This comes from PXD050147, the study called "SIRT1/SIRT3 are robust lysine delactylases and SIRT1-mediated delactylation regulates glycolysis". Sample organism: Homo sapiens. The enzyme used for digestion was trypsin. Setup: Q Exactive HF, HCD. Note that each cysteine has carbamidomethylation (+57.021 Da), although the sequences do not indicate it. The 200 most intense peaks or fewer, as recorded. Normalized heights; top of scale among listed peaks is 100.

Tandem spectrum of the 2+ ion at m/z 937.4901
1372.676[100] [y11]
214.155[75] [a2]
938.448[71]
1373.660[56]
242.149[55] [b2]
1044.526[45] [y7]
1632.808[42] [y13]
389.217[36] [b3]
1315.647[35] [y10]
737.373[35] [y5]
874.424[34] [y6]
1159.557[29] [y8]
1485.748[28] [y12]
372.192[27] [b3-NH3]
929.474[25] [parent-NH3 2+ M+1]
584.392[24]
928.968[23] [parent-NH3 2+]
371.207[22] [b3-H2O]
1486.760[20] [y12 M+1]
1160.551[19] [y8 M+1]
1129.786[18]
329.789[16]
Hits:
#1 QIFLGGVDK(+42.01)HTQFWR (confidence 99%)
Mods: acetylation on K9; Formula: C88H128N24O22; Calculated mass: 1872.9635 Da; Error: +1.1 ppm; Share of listed intensity explained: 78%; Bonds covered: 8 of 14; Protein's organism: Homo sapiens